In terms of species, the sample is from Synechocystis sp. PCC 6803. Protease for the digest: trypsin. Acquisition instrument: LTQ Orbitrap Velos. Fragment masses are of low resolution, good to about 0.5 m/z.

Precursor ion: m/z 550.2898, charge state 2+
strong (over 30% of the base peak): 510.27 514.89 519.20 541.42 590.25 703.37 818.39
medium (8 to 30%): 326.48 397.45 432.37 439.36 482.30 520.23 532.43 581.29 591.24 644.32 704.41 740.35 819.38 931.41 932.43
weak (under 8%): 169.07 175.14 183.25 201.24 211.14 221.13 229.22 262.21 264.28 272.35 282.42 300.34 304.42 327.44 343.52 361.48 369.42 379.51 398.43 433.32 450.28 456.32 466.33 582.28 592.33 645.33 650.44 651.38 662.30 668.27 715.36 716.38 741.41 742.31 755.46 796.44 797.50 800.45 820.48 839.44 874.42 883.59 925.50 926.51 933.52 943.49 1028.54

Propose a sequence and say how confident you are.
APLDLASQER (confidence 99%)

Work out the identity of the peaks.
169.07 → b2
175.14 → y1
432.37 → y3
433.32 → y3 iso1
466.33 → y8 2+
482.30 → a5
510.27 → b5
514.89 → y9 2+
519.20 → y4
520.23 → y4 iso1
541.42 → prec-H2O 2+
581.29 → b6
582.28 → b6 iso1
590.25 → y5
591.24 → y5 iso1
650.44 → b7-H2O
651.38 → b7-H2O iso1
668.27 → b7
703.37 → y6
704.41 → y6 iso1
796.44 → b8
797.50 → b8 iso1
818.39 → y7
819.38 → y7 iso1
925.50 → b9
926.51 → b9 iso1
931.41 → y8
932.43 → y8 iso1